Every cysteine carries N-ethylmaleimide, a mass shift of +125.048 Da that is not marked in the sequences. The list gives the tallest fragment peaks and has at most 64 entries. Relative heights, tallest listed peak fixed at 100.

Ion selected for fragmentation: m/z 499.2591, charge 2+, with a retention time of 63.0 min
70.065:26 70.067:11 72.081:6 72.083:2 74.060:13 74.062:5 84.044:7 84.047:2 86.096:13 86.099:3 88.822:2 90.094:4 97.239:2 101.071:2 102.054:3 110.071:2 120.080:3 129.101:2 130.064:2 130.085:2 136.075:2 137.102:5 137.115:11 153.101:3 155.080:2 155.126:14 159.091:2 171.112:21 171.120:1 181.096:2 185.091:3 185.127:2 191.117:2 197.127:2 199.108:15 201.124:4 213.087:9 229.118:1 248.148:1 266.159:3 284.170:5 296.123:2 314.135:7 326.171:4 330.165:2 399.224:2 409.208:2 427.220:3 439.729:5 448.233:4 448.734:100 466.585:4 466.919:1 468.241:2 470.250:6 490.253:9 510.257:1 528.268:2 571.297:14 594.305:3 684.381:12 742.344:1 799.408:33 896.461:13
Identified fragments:
155.126  y1
284.170  y2
470.250  y3
571.297  y4
684.381  y5
799.408  y6
896.461  y7
448.734  y7^2
199.108  b2
314.135  b3
427.220  b4
528.268  b5
137.115  y1-H2O
266.159  y2-H2O
439.729  y7-H2O^2
181.096  b2-H2O
296.123  b3-H2O
409.208  b4-H2O
510.257  b5-H2O
74.060  a1
171.112  a2
399.224  a4
490.253  precursor-H2O^2
185.091  internal-PD-CO
201.124  internal-DL-CO
213.087  internal-PD
229.118  internal-DL
326.171  internal-PDL
330.165  internal-DLT
742.344  internal-PDLTWE
70.065  immonium P
84.044  immonium E-H2O
86.096  immonium L/I
102.054  immonium E
159.091  immonium W
Proposed peptides: {"TPDLTWEK[Label:13C(6)15N(2)]": "99%"}
PTMs: a heavy SILAC label on K8 | Precursor error: +2.9 ppm | Organism: Drosophila melanogaster | Residues whose order the peaks leave open: none

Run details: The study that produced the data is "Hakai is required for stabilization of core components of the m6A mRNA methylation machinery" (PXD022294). Sample origin: Drosophila melanogaster. Sample conditions: strain: S2R+; material: cells; silac mix: Hakai knockdown (heavy) vs lacZ control knockdown (light), forward. Proteins were cut into peptides with trypsin. The fragmentation method was HCD, and the measurements were made on Q Exactive Plus.